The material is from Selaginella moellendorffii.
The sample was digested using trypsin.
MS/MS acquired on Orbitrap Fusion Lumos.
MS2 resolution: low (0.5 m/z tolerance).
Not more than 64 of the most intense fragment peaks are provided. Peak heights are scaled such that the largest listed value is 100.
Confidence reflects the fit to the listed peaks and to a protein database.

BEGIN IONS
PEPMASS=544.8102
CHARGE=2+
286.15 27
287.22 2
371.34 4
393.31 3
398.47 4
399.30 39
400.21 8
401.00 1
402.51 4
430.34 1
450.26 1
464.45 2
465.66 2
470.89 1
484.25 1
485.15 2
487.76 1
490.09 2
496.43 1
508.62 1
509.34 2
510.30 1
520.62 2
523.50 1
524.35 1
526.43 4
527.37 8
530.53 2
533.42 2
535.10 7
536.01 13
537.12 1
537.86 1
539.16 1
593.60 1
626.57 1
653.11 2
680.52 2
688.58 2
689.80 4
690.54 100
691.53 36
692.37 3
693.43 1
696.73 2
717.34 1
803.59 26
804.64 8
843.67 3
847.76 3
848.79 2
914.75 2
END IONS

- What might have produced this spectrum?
  DGLLPSIFAR [high]

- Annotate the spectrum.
  y3 at 393.31, y6 at 690.54, y7 at 803.59, y7^2+ at 402.51, b3 at 286.15, b4 at 399.30, b8 at 843.67, a4 at 371.34, parent-H2O^2+ at 536.01, b4 isotope at 400.21, y6 isotope at 691.53, y7 isotope at 804.64

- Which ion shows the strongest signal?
  That peak, m/z 690.54, is y6: the last 6 residues (PSIFAR), charge 1+.

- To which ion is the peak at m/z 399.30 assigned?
  m/z 399.30 corresponds to b4, i.e. the first 4 residues (DGLL), charge 1+.

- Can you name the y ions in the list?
  y3, y6 and y7.